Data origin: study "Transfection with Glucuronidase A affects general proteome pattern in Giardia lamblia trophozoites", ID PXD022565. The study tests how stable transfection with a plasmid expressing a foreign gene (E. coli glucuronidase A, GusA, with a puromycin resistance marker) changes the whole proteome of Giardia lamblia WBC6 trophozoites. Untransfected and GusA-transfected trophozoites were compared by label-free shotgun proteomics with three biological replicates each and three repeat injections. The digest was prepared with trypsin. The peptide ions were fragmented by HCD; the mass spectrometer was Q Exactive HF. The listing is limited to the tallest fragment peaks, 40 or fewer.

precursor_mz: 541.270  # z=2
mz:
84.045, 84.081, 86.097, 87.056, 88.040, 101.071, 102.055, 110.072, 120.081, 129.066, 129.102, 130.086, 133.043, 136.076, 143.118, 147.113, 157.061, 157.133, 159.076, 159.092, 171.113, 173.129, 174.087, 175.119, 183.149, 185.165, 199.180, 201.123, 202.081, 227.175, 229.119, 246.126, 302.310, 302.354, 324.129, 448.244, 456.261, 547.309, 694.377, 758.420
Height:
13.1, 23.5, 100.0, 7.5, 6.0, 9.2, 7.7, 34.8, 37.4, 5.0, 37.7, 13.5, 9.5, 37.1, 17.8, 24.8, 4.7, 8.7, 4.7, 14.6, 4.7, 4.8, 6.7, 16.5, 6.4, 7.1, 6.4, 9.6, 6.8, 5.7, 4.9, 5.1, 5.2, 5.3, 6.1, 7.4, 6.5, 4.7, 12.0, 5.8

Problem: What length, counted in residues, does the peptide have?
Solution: A total of 9 residues.

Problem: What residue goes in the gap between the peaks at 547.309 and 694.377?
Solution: The step is 147.068; phenylalanine (F) has residue mass 147.068 and matches it.

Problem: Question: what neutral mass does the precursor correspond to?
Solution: By the relation M = (m/z − 1.00728) × 2, M is 1080.525 Da.

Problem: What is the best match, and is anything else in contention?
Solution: NSWFSAIEK, 99%

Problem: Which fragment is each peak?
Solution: E-H2O immonium at 84.045; K-NH3 immonium at 84.081; L/I immonium at 86.097; a1+ at 87.056; E immonium at 102.055; F immonium at 120.081; y1-H2O+ at 129.102; y1-NH3+ at 130.086; y1+ at 147.113; internal SA at 159.076; W immonium at 159.092; a2+ at 174.087; b2+ at 202.081; y5+ at 547.309; y6+ at 694.377

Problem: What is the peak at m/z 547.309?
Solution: The m/z 547.309 peak is y5+, meaning the last 5 residues (SAIEK), charge 1+.

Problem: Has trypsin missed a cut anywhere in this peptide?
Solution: The peptide contains none.

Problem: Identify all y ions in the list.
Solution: y1, y5 and y6.

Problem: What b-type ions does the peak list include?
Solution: b2.